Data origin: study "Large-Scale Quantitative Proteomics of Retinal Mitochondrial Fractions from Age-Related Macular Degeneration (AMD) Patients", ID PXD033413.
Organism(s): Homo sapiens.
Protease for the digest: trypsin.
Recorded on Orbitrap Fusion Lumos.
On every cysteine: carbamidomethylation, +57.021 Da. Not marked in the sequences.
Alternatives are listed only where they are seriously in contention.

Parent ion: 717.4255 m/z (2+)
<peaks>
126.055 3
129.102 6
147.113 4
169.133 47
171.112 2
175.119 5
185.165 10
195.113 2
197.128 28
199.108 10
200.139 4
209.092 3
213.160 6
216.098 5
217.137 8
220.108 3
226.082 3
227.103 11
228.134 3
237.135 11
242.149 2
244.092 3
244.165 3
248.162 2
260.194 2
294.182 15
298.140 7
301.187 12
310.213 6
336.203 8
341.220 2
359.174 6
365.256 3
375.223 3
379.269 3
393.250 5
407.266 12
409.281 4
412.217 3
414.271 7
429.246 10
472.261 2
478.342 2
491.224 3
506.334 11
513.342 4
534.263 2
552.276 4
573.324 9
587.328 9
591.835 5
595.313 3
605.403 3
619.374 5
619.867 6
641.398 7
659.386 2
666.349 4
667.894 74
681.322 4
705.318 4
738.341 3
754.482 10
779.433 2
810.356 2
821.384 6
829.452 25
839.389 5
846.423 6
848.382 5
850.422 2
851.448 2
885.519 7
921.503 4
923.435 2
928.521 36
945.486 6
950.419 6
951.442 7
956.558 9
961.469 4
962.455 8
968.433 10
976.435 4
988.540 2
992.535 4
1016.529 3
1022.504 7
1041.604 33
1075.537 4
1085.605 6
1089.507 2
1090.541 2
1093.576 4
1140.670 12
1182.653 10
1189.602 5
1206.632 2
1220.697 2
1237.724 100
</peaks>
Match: VPPVIVLENQGLR - very high, 99%
Modified residues: none; Theoretical neutral mass: 1432.8402 Da; Bond coverage: 8 of 12; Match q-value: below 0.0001; Protein: ER membrane protein complex subunit 9 (EMC9, Q9Y3B6); Organism: Homo sapiens; Precursor neutral mass: 1432.836 Da; Order not fixed by the main ion series: L7-E8, N9-L12
Annotation:
m/z 175.119: y1
m/z 587.328: y5
m/z 829.452: y7
m/z 928.521: y8
m/z 1041.604: y9
m/z 1140.670: y10
m/z 1237.724: y11
m/z 667.894: y12 2+
m/z 197.128: b2
m/z 294.182: b3
m/z 393.250: b4
m/z 506.334: b5
m/z 605.403: b6
m/z 1220.697: y11-NH3
m/z 659.386: y12-NH3 2+
m/z 169.133: a2
m/z 365.256: a4
m/z 478.342: a5
m/z 171.112: int. GL
m/z 195.113: int. PP
m/z 216.098: int. EN-CO
m/z 226.082: int. EN-H2O
m/z 244.092: int. EN
m/z 310.213: int. PVI
m/z 407.266: int. PPVI
m/z 409.281: int. PVIV
Another precursor seems to contribute: VIEVSHWGNIAVEENVDLK/3 at m/z 717.71, with y1 147.113, b2 213.160, y3 375.223, y7 846.423, y8 945.486, y9 1016.529, b9 1022.504, b11 1206.632